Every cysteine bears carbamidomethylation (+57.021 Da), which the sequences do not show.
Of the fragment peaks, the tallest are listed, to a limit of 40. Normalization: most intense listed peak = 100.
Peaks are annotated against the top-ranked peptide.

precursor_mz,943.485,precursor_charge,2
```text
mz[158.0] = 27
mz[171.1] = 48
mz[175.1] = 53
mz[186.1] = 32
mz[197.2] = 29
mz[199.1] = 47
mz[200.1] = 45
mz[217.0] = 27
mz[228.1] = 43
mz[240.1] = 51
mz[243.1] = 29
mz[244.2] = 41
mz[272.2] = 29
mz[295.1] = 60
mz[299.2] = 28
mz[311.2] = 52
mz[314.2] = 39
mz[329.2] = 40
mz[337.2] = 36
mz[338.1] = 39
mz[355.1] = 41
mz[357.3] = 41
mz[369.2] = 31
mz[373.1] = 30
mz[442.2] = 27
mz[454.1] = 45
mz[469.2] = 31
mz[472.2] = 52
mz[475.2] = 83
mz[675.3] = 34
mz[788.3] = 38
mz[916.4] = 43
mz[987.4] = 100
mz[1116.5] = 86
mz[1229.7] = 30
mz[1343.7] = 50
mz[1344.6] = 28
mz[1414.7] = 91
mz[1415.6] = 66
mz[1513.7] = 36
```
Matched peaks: 175.1 y1; 475.2 y4; 675.3 y6; 788.3 y7; 916.4 y8; 987.4 y9; 1116.5 y10; 1229.7 y11; 1343.7 y12; 1414.7 y13; 1513.7 y14; 373.1 b3; 472.2 b4; 158.0 y1-NH3; 355.1 b3-H2O; 454.1 b4-H2O; 217.0 a2; 1344.6 y12 isotope; 1415.6 y13 isotope
Leading candidate: DEKVANLEAQLAEAQTR (confidence 99%)
Calculated monoisotopic mass: 1884.9541 Da | Share of listed intensity explained: 54% | Bonds covered: 11 of 16 | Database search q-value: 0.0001 | From protein: Protein GrpE (grpE, P09372) | Protein positions: 41-57 | Organism: Escherichia coli

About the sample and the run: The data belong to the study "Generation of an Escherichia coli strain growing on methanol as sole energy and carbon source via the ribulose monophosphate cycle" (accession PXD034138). The analysed material came from Escherichia coli. The sample: material: cells. The protease here was trypsin. Instrument used: Orbitrap Fusion Lumos. Fragment tolerance: 0.5 m/z.